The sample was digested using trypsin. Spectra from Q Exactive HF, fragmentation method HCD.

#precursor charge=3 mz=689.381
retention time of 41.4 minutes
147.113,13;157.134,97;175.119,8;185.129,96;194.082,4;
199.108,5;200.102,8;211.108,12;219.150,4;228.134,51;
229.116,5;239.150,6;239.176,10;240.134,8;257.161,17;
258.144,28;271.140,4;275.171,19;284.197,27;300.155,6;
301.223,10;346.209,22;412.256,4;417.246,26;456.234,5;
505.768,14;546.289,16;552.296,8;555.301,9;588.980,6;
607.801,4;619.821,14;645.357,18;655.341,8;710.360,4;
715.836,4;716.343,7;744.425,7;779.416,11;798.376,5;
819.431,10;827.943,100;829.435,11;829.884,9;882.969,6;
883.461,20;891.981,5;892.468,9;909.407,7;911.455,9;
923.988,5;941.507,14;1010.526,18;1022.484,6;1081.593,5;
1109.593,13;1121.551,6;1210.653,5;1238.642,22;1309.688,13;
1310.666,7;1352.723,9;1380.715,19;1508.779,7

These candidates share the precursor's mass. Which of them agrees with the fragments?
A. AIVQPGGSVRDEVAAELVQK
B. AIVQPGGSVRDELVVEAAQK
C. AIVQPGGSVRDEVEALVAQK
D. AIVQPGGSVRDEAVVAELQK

B (AIVQPGGSVRDELVVEAAQK).

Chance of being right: 99%
Matched peaks: 827.94 y16++, 157.13 a2, 185.13 b2, 228.13 int. VQ, 258.14 y2-NH3, 284.20 b3, 417.25 y4, 346.21 y3, 883.46 y17-NH3++, 275.17 y2, 645.36 y6, 257.16 y2-H2O, 546.29 y5, 941.51 y18++, 147.11 y1, 779.42 y15++, 819.43 y16-NH3++, 200.10 int. AQ, 744.43 y7, 300.16 int. VEA, 882.97 y17-H2O++, 412.26 b4, 271.14 int. AAQ